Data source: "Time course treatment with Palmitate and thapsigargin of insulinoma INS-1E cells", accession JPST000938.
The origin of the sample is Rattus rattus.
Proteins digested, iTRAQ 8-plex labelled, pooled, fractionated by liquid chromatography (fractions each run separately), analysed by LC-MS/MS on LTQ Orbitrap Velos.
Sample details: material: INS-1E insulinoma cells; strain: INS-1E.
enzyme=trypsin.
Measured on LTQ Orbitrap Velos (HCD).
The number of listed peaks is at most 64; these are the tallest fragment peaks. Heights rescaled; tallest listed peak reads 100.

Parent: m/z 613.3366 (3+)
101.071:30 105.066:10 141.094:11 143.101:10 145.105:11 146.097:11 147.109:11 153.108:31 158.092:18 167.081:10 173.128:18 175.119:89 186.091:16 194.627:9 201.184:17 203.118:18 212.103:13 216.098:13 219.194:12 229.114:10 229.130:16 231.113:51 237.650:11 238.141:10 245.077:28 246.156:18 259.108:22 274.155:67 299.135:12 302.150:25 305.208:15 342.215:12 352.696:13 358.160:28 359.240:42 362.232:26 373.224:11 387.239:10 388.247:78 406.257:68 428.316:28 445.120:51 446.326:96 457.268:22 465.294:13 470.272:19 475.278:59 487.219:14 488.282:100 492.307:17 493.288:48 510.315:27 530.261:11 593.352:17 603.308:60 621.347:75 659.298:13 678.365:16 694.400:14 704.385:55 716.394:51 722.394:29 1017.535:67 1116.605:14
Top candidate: [+304.2054]-TSQTVAT[-18.0106]FLDELAR
Chance of being right: 0.85
Other contenders: other, probability 0.15
Chemical formula: C74[13C]7H132N21[15N]O26; Calculated monoisotopic mass: 1836.9888 Da; Share of listed intensity explained: 60%; Protein match: Thimet oligopeptidase (Thop1, P24155); Precursor neutral mass: 1836.988 Da
Peak identities: imm(Q) 101.07; y1-NH3 158.09; y1 175.12; internal T[-18.0106]F-CO 203.12; internal SQ 216.10; internal LD 229.11; y2-NH3 229.13; internal T[-18.0106]F 231.11; internal DE 245.08; y2 246.16; internal AT[-18.0106]F 302.15; cleaved tag 305.21; y3-NH3 342.22; internal LDE 358.16; y3 359.24; b1 406.26; a2 465.29; y4-H2O 470.27; b2-H2O 475.28; y4 488.28; b2 493.29; a3 593.35; y5 603.31; b3 621.35; a4 694.40; b4-H2O 704.39; y6 716.39; b4 722.39; y9 1017.54; y10 1116.61